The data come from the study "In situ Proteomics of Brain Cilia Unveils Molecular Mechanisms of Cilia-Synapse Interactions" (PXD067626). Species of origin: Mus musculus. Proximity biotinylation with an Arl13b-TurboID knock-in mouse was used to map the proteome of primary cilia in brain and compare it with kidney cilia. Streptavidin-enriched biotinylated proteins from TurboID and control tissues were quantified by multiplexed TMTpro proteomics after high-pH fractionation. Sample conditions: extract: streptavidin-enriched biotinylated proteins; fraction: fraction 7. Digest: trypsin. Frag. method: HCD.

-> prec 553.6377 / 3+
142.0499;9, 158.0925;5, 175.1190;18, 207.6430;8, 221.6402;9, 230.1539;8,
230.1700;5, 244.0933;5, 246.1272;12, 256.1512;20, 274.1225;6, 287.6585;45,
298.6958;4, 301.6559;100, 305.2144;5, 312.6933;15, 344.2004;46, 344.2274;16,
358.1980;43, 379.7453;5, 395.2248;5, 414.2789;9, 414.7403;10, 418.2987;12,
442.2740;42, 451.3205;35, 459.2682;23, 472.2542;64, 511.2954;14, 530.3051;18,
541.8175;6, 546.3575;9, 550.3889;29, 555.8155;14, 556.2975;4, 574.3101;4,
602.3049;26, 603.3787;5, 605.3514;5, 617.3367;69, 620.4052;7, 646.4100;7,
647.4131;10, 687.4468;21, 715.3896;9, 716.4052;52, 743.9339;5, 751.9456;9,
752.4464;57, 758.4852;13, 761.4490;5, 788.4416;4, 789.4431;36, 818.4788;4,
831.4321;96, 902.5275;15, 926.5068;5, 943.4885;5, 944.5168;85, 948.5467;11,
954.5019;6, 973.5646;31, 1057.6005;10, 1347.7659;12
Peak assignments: 175.1190 y1+, 459.2682 y4+, 530.3051 y5+, 617.3367 y6+, 716.4052 y7+, 831.4321 y8+, 944.5168 y9+, 1057.6005 y10+, 442.2740 b1+, 221.6402 b1++, 602.3049 b2+, 301.6559 b2++, 715.3896 b3+, 358.1980 b3++, 414.7403 b4++, 472.2542 b5++, 158.0925 y1-NH3+, 926.5068 y9-H2O+, 556.2975 b7-H2O++, 414.2789 a1+, 574.3101 a2+, 246.1272 int. C(cam)I-CO, 274.1225 int. C(cam)I, 305.2144 intact tag
Assignment: (tmtpro)-HC(cam)ILDVSANAVR
Certainty: 99%
Alternatives: none in contention
Calculated monoisotopic mass: 1657.8895 Da
Bond coverage: 9 of 11
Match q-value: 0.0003
From protein: Disks large homolog 4 (Dlg4, Q62108)
Location: 625-636
Residues whose order the peaks leave open: N9-V11